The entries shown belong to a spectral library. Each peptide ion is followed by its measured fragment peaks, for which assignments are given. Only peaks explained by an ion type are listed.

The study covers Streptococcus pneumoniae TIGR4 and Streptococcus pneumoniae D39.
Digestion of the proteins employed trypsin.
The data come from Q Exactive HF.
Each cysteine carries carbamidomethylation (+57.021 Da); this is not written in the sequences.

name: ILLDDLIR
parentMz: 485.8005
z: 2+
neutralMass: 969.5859
# mass/charge	Abundance	Annotation
86.097	1000	immonium L/I
158.092	16	y1-NH3
175.119	134	y1
199.180	612	a2
201.124	13	int(LD-CO)
227.178	203	b2
229.120	26	int(LD)
271.176	37	y2-NH3
288.205	23	y2
344.144	107	int(LDD)
384.260	14	y3-NH3
401.286	180	y3
516.314	189	y4
631.339	126	y5
744.426	264	y6
857.502	48	y7
Conf.: firm